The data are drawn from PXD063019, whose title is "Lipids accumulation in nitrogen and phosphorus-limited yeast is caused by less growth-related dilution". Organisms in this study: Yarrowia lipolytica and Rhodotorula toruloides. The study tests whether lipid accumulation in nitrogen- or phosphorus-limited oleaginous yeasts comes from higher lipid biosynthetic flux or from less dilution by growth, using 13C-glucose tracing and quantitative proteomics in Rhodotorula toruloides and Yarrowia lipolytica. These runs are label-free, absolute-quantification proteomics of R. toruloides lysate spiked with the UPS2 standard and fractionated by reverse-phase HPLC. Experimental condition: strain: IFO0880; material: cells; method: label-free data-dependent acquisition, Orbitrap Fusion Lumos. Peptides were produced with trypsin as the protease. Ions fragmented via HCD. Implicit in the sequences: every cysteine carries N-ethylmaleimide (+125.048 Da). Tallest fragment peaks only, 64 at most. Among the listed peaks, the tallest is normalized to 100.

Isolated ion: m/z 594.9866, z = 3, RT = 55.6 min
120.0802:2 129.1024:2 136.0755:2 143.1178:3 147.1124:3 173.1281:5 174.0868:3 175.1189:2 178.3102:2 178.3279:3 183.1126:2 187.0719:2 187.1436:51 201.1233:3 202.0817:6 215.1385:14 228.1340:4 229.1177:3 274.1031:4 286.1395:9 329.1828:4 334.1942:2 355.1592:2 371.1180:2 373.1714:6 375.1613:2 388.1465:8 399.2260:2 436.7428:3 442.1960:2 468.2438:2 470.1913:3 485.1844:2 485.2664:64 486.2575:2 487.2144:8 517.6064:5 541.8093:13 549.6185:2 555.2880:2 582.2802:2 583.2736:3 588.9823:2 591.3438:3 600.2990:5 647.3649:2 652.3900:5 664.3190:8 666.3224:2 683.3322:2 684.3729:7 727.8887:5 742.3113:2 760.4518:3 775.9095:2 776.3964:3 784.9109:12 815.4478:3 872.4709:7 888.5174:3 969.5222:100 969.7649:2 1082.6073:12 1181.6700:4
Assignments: 136.0755 imm(Y); 174.0868 NS-CO internal; 175.1189 y1; 187.0719 GQ[Deamidated] internal; 187.1436 a2; 201.1233 Q[Deamidated]V-CO internal; 202.0817 NS internal; 215.1385 b2; 228.1340 LN internal; 229.1177 Q[Deamidated]V internal; 274.1031 SGQ[Deamidated] internal; 286.1395 GQ[Deamidated]V internal; 329.1828 b3; 373.1714 SGQ[Deamidated]V internal; 388.1465 NSGQ[Deamidated] internal; 399.2260 GQ[Deamidated]VI internal; 436.7428 y8++; 485.2664 y9++; 541.8093 y10++; 588.9823 precursor-H2O+++; 591.3438 y11++; 652.3900 y6; 683.3322 b7-H2O; 684.3729 y13++; 727.8887 y14++; 775.9095 y15-H2O++; 776.3964 y15-NH3++; 784.9109 y15++; 815.4478 y7; 872.4709 y8; 969.5222 y9; 1082.6073 y10; 1181.6700 y11
Call: TLNSGQ[Deamidated]VIPGYGHAVLR
Certainty: confident, 98%
Formula: C79H127N23O24 | Calculated monoisotopic mass: 1781.9424 Da | Explained intensity: 81% | Bonds covered: 10 of 16 | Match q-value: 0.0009 | Neutral mass: 1781.938 Da | Order not fixed by the main ion series: T1-L2, G5-Q6, G12-L16